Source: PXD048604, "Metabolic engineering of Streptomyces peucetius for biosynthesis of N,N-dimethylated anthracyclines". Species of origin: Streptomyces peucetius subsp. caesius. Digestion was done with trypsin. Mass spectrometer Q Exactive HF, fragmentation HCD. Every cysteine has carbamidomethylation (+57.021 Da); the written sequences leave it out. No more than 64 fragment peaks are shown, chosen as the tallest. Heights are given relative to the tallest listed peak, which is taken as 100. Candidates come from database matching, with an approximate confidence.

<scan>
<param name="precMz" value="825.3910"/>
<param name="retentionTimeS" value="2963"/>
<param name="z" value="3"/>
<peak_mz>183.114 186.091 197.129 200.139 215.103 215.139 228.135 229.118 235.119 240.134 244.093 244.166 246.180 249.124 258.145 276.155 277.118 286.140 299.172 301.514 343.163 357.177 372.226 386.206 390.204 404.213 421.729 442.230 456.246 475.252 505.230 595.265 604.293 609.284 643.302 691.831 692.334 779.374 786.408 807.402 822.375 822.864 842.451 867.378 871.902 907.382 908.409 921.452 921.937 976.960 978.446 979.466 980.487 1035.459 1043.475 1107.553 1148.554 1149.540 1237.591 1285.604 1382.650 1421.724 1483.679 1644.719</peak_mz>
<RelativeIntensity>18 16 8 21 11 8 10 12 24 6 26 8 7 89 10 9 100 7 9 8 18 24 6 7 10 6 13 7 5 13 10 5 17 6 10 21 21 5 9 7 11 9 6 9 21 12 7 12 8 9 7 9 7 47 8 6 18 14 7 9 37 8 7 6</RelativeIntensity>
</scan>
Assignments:
- 276.155: y2 +EK
- 404.213: y3 +Q
- 475.252: y4 +A
- 604.293: y5 +E
- 978.446: y9
- 1035.459: y10 +G
- 1148.554: y11 +L
- 1285.604: y12 +H
- 643.302: y12++
- 1382.650: y13 +P
- 691.831: y13++
- 1483.679: y14 +T
- 822.375: y15++ +C
- 871.902: y16++ +V
- 921.452: y17++ +V
- 277.118: b2 +FE
- 390.204: b3 +L
- 505.230: b4 +D
- 258.145: y2-H2O
- 386.206: y3-H2O
- 976.960: y18-NH3++
- 249.124: a2
- 200.139: int. QV-CO
- 228.135: int. QV
- 229.118: int. LD
- 235.119: int. PH
- 244.093: int. DQ
- 343.163: int. DQV
- 357.177: int. LDQ
- 442.230: int. DQVV
- 456.246: int. LDQV
- 692.334: y13++ isotope
Peptide candidates:
* FELDQVVCTPHLGASTDEAQEK (confident, 99%)
Molecular formula: C105H164N28O39S; Share of listed intensity explained: 70%; Backbone bonds with an ion: 16 of 21; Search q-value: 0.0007; Protein match: D-3-phosphoglycerate dehydrogenase (serA, A0ABY6IC59); Residues: 270-291; Organism: Streptomyces peucetius; Residues whose order the peaks leave open: F1-E2, A14-D17, E21-K22